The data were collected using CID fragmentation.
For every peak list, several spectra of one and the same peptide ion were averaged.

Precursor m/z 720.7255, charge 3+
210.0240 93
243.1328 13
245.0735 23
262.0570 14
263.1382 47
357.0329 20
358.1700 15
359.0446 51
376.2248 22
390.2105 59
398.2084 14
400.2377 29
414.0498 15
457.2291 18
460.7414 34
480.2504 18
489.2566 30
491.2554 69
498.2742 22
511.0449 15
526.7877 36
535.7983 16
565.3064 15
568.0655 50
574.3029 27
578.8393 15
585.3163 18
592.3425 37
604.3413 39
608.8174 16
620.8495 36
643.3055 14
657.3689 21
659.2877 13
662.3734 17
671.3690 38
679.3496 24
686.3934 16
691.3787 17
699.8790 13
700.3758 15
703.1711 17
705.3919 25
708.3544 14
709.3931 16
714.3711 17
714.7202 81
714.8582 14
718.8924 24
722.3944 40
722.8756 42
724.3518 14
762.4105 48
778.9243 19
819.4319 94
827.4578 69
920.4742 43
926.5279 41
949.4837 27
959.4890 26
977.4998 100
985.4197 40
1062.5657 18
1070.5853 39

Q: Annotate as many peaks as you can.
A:
y4	390.2105
y5	491.2554
y6	604.3413
y7	705.3919
y8	762.4105
y9	819.4319
y10	920.4742
y10²⁺	460.7414
y11	977.4998
y11²⁺	489.2566
y13²⁺	574.3029
b7	657.3689
b8	714.3711
b9	827.4578
b10	926.5279
b12	1070.5853
b12²⁺	535.7983
b13²⁺	592.3425
b14²⁺	620.8495
b15²⁺	671.3690
b16²⁺	699.8790
b18²⁺	778.9243
y11-H2O	959.4890
y11-H2O²⁺	480.2504
y13-H2O²⁺	565.3064
y14-H2O²⁺	608.8174
b11-H2O²⁺	498.2742
b12-H2O²⁺	526.7877
b15-H2O²⁺	662.3734
b16-NH3²⁺	691.3787
a8	686.3934
p-H2O³⁺	714.7202
b16²⁺ 13C	700.3758

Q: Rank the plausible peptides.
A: ATAGKIDGLVSGIGTGGTITGTGR, 99%

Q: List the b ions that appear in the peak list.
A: b7, b8, b9, b10, b12, b13, b14, b15, b16 and b18.

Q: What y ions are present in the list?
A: y4, y5, y6, y7, y8, y9, y10, y11 and y13.